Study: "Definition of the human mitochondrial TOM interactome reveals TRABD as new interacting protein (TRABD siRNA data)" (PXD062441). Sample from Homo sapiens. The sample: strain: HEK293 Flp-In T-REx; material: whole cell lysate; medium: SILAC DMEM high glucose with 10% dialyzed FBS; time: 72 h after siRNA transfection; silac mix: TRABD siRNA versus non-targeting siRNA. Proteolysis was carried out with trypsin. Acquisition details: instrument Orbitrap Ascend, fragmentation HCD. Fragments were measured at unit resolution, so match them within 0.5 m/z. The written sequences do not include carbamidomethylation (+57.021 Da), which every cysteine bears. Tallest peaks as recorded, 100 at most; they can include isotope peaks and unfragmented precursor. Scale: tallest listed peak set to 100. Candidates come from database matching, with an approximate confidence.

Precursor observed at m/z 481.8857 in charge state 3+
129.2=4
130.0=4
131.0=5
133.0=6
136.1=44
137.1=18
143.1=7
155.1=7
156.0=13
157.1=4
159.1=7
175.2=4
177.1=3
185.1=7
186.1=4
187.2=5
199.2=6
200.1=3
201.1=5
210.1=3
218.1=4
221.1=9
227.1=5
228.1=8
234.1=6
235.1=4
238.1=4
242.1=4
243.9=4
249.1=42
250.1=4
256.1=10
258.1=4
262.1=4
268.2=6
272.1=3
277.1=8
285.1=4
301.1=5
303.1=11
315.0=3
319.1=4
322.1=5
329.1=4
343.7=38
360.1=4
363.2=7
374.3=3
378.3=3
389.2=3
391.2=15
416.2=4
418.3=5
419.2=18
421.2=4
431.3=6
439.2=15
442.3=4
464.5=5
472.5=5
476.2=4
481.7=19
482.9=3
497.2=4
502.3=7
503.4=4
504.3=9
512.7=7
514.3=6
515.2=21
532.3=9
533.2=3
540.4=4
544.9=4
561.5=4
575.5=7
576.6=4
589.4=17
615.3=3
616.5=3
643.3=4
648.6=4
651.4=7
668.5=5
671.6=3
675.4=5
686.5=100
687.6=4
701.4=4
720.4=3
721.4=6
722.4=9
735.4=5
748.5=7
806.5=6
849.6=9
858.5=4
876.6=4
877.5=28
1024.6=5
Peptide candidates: {"TGCTFPEK[+8.0142]PDFH": "very strong"}
Calculated mass: 1442.6380 Da
Share of listed intensity explained: 16%
Backbone bonds with an ion: 8 of 11
Organism: Homo sapiens
Observed mass: 1442.635 Da
Marked peaks: 131.0 a2; 156.0 y1; 159.1 b2; 301.1 b3-H2O; 303.1 y2; 319.1 b3; 391.2 y6++; 439.2 y7++; 497.2 y4-H2O; 515.2 y4; 651.4 y5; 877.5 y7